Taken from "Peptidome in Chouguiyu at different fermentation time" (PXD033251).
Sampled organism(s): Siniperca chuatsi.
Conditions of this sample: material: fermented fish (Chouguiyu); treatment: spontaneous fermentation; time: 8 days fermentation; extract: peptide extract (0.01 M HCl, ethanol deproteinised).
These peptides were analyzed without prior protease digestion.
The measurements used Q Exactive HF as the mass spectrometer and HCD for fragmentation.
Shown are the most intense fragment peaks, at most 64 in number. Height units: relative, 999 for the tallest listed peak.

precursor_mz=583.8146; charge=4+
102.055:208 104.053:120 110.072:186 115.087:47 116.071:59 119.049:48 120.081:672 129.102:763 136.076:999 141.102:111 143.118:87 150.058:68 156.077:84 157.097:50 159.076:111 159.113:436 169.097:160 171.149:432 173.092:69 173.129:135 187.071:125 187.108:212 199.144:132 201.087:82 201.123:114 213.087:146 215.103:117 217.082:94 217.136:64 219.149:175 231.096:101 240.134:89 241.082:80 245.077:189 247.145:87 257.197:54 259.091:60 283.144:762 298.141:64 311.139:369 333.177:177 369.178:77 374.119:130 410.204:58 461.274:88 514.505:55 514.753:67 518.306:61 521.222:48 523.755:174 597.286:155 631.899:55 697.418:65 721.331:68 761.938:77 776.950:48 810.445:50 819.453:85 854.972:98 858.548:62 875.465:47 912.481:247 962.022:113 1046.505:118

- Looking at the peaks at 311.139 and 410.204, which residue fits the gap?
  A gap of 99.065 fits valine (V), residue mass 99.068.

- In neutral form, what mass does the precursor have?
  In daltons, 2331.229, from (m/z − 1.00728) × 4.

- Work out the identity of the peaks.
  [(333.177, "y3 +KEG"), (461.274, "y4 +K"), (858.548, "y8"), (631.899, "y11++ +YLK"), (697.418, "y12++ +M"), (761.938, "y13++ +E"), (819.453, "y14++ +D"), (854.972, "y15++ +A"), (912.481, "y16++ +D"), (962.022, "y17++ +V"), (311.139, "b2 +YF"), (410.204, "b3 +V"), (187.071, "y2-H2O"), (810.445, "y14-H2O++"), (283.144, "a2"), (171.149, "int VV-CO"), (187.108, "int VD-CO"), (199.144, "int VV"), (215.103, "int VD"), (217.082, "int DE-CO"), (219.149, "int FV-CO"), (245.077, "int DE"), (247.145, "int FV"), (257.197, "int KK"), (102.055, "imm(E)"), (104.053, "imm(M)"), (120.081, "imm(F)"), (136.076, "imm(Y)")]

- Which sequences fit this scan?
  YFVVDADEMYLKGKLVKKEG
Confidence in the match: firm, 99%

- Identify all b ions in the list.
  b2 and b3.

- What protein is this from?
  Fast skeletal muscle myosin heavy chain isoform 2 (G0YU49), residues 38 to 57; it is shared, with other genes numbering 3.